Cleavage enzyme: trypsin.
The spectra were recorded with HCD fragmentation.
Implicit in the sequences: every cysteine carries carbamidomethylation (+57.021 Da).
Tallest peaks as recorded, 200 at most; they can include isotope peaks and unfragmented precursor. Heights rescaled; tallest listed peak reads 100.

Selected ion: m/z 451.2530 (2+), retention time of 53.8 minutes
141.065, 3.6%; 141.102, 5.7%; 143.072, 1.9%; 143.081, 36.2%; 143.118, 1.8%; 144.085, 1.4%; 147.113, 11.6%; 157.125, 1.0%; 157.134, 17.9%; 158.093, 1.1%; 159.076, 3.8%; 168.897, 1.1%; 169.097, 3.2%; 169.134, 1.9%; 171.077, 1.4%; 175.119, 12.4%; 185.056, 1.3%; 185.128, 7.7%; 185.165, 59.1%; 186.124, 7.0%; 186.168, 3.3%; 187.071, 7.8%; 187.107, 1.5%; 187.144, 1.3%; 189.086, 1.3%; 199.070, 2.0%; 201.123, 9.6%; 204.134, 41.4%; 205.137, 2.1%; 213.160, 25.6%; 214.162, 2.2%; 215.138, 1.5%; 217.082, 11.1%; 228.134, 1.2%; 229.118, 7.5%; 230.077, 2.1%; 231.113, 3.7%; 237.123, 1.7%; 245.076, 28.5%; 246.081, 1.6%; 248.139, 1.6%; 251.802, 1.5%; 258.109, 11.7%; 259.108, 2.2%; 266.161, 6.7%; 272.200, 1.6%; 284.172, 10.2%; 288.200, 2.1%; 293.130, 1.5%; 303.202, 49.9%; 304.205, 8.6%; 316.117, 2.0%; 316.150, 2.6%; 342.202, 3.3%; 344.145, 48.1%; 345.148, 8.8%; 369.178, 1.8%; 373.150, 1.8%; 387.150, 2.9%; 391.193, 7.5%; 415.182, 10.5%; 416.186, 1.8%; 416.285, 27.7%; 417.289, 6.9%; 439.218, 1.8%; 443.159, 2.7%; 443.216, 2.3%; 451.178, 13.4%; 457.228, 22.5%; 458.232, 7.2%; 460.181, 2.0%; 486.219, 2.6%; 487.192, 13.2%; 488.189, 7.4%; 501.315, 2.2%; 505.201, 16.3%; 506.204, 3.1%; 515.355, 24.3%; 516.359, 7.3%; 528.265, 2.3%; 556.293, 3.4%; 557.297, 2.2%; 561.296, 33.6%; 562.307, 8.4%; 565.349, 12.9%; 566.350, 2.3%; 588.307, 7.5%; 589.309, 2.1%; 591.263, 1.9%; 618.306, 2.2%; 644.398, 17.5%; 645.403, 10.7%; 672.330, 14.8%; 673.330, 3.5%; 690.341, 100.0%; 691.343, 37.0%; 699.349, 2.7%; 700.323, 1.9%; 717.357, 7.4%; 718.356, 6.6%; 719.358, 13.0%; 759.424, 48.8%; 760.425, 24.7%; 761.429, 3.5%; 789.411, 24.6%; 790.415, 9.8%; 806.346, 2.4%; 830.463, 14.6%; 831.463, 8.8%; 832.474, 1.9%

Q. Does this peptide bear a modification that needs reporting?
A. Modifications to report: none.

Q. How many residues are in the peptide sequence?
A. Residue count: 9.

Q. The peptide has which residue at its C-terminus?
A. Lysine [K].

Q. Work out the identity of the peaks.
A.
303.202 → y3
759.424 → y7
344.145 → internal DEV
204.134 → y2
143.081 → b2
416.285 → y4
760.425 → y7 13C
515.355 → y5
457.228 → internal DEVI
644.398 → y6
830.463 → y8
258.109 → b3
147.113 → y1
645.403 → y6 13C
415.182 → internal ADEV
345.148 → internal DEV 13C
831.463 → y8 13C
304.205 → y3 13C
516.359 → y5 13C
458.232 → internal DEVI 13C
186.124 → y2-18
417.289 → y4 13C
761.429 → y7 13C2
342.202 → internal EVI
387.150 → b4
486.219 → b5
205.137 → y2 13C
832.474 → y8 13C2
416.186 → internal ADEV 13C
187.107 → y2-17
144.085 → b2 13C

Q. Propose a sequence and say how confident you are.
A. AADEVIVGK
Conf.: 99%

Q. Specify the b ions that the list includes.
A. b2, b3, b4 and b5.

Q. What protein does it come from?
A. Fumarate hydratase class II (fumC, Q6MNE0, Bdellovibrio bacteriovorus), residues 79 to 87.